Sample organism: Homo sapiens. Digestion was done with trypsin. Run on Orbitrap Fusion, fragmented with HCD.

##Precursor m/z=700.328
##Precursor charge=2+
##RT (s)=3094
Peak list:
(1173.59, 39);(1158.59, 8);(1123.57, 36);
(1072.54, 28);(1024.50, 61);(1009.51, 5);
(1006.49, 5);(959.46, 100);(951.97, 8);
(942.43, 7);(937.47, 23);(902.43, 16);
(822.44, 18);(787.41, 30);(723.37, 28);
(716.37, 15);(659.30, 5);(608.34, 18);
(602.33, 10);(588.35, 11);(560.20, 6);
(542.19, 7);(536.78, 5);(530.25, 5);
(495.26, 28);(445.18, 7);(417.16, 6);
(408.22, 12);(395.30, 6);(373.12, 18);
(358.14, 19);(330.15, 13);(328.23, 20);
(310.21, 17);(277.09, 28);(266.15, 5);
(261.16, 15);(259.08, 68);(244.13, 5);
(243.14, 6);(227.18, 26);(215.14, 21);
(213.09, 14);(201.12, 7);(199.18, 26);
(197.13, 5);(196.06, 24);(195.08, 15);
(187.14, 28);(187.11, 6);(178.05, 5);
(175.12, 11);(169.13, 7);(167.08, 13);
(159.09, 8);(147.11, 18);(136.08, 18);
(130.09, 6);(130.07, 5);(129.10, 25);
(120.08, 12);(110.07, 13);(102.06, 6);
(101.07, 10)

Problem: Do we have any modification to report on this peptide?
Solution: Modified: yes (oxidation on M2).

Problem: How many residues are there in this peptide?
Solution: 12 residues long.

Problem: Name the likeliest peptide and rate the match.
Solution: {"EM(+15.99)VSDVDLSFNK": "99%"}

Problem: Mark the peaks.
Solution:
147.11 y1+
261.16 y2+
408.22 y3+
495.26 y4+
608.34 y5+
723.37 y6+
822.44 y7+
937.47 y8+
1024.50 y9+
1123.57 y10+
277.09 b2+
129.10 y1-H2O+
130.09 y1-NH3+
244.13 y2-NH3+
1006.49 y9-H2O+
213.09 b2-CH4SO+
259.08 b2-H2O+
358.14 b3-H2O+
445.18 b4-H2O+
560.20 b5-H2O+
102.06 a1+
417.16 SDVD internal
120.08 Imm-F
Probably co-isolated: LLTIGDANGEIQR (2+, m/z 700.39): y1+ 175.12, b2+ 227.18, b3+ 328.23, y5+ 602.33, y6+ 716.37, y7+ 787.41, y8+ 902.43, y9+ 959.46, y10+ 1072.54, y11+ 1173.59